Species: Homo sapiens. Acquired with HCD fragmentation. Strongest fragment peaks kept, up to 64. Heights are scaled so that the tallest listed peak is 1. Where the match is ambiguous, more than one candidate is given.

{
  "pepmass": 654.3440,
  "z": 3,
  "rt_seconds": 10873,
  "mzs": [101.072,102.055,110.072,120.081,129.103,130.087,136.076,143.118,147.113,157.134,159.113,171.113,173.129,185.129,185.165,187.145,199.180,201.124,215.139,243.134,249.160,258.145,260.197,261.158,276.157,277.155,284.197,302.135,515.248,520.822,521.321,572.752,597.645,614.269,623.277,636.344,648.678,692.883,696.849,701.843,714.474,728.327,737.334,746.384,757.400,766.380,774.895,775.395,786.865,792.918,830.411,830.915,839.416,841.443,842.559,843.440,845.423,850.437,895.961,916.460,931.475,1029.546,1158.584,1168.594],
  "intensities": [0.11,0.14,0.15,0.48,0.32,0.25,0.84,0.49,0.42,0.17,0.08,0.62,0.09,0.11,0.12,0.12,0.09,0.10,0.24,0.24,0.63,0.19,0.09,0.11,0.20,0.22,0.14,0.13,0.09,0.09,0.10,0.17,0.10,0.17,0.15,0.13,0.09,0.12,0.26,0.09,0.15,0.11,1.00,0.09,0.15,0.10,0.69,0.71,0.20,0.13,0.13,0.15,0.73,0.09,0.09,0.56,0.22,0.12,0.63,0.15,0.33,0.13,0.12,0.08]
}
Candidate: VALEGVSHFFRELAEEK
Reliability: 99%
Other possibilities: none close
PTMs: none
Monoisotopic mass: 1960.0054 Da
From protein: Ferritin light chain (FTL, P02792)
Organism: Homo sapiens
Neutral mass: 1960.010 Da
Order taken from the database: S7-H8, F9-E15
Peak assignments:
mz,ion
147.113,y1
276.157,y2
1168.594,y9
696.849,y11 2+
746.384,y12 2+
774.895,y13 2+
839.416,y14 2+
895.961,y15 2+
597.645,y15 3+
931.475,y16 2+
171.113,b2
284.197,b3
843.440,b15 2+
129.103,y1-H2O
130.087,y1-NH3
258.145,y2-H2O
766.380,y13-NH3 2+
830.411,y14-H2O 2+
143.118,a2
157.134,int. AL-CO
185.129,int. AL
215.139,int. LE-CO
243.134,int. LE
102.055,immonium E
110.072,immonium H
120.081,immonium F
775.395,y13 2+ 13C
830.915,y14-H2O 2+ 13C
Probably mixed in: YLTAEILELAGNAARDNK (3+, m/z 654.68): y2 261.158, b2 277.155, y8 845.423, y9 916.460, y10 1029.546, y11 1158.584